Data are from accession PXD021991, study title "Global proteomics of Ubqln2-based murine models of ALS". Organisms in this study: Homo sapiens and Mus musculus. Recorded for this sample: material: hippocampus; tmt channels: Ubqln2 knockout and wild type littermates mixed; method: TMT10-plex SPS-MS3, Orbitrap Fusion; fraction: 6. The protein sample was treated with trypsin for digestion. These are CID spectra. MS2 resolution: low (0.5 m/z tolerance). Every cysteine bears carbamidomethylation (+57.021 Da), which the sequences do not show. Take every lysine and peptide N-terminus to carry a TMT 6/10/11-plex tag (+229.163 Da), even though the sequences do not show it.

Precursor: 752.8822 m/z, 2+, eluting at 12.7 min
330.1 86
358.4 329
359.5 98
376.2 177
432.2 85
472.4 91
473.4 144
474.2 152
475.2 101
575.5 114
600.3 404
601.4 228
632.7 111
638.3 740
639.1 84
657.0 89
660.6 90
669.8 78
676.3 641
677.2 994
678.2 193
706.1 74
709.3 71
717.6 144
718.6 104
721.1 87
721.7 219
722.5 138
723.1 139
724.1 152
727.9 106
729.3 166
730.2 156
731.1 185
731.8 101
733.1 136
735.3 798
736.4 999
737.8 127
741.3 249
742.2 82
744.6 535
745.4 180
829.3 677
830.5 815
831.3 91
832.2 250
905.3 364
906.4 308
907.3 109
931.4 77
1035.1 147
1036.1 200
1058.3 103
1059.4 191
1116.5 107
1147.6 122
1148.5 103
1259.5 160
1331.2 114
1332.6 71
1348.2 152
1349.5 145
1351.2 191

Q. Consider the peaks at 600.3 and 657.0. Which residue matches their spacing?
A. The interval measures 56.7 and matches glycine (G), residue mass 57.0.

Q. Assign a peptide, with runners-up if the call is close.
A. QLEGGDTQGTNR (confidence 0.99)

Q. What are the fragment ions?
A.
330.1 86 a1
358.4 329 b1
359.5 98 b1 iso1
376.2 177 unknown
432.2 85 unknown
472.4 91 unknown
473.4 144 unknown
474.2 152 unknown
475.2 101 unknown
575.5 114 unknown
600.3 404 b3
601.4 228 unknown
632.7 111 unknown
638.3 740 unknown
639.1 84 unknown
657.0 89 b4
660.6 90 unknown
669.8 78 unknown
676.3 641 y6
677.2 994 unknown
678.2 193 unknown
706.1 74 unknown
709.3 71 unknown
717.6 144 unknown
718.6 104 unknown
721.1 87 unknown
721.7 219 unknown
722.5 138 unknown
723.1 139 unknown
724.1 152 unknown
727.9 106 unknown
729.3 166 unknown
730.2 156 unknown
731.1 185 unknown
731.8 101 unknown
733.1 136 unknown
735.3 798 unknown
736.4 999 unknown
737.8 127 unknown
741.3 249 unknown
742.2 82 unknown
744.6 535 unknown
745.4 180 unknown
829.3 677 b6
830.5 815 unknown
831.3 91 unknown
832.2 250 unknown
905.3 364 y9
906.4 308 unknown
907.3 109 unknown
931.4 77 unknown
1035.1 147 unknown
1036.1 200 unknown
1058.3 103 b8
1059.4 191 unknown
1116.5 107 unknown
1147.6 122 y11
1148.5 103 y11 iso1
1259.5 160 unknown
1331.2 114 unknown
1332.6 71 unknown
1348.2 152 unknown
1349.5 145 unknown
1351.2 191 unknown

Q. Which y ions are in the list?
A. y6, y9 and y11.

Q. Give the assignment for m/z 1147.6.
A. m/z 1147.6 is y11: the last 11 residues (LEGGDTQGTNR), charge 1+.

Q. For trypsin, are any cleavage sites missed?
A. Missed sites: 0.

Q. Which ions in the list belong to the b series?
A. b1, b3, b4, b6 and b8.